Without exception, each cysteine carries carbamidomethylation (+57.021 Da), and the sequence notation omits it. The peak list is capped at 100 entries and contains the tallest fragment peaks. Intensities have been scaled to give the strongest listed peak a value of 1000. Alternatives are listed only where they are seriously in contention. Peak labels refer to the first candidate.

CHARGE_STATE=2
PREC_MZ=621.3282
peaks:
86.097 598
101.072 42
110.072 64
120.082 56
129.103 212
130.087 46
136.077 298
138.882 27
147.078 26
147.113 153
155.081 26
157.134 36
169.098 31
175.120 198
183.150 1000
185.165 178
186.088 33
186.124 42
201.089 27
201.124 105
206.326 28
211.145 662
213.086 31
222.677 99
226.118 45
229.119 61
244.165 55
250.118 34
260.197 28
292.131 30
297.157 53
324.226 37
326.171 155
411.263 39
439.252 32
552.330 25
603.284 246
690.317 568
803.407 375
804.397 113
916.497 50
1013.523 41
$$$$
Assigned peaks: [(175.120, "y1+ +R"), (603.284, "y6+"), (690.317, "y7+ +S"), (803.407, "y8+ +I"), (916.497, "y9+ +I"), (1013.523, "y10+ +P"), (229.119, "b2+ +LD"), (326.171, "b3+ +P"), (439.252, "b4+ +I"), (552.330, "b5+ +I"), (201.124, "a2+"), (411.263, "a4+"), (183.150, "internal PI-CO"), (186.088, "internal GQ"), (211.145, "internal PI"), (213.086, "internal DP"), (324.226, "internal PII"), (86.097, "imm(L/I)"), (101.072, "imm(Q)")]
Ranked matches: {"LDPIISGGGQER": 0.99}
PTMs: none; Formula: C52H88N16O19; Intensity explained: 72%; Bond coverage: 6 of 11; Protein's organism: Sordaria macrospora; Stretches of unproven order: L1-D2, G7-E11

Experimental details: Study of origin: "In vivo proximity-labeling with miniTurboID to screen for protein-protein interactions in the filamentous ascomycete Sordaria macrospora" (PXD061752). This one is from Sordaria macrospora. Protease for the digest: trypsin. MS used: Q Exactive HF. Fragment m/z values are singly charged equivalents where a charge could be assigned, and as recorded otherwise.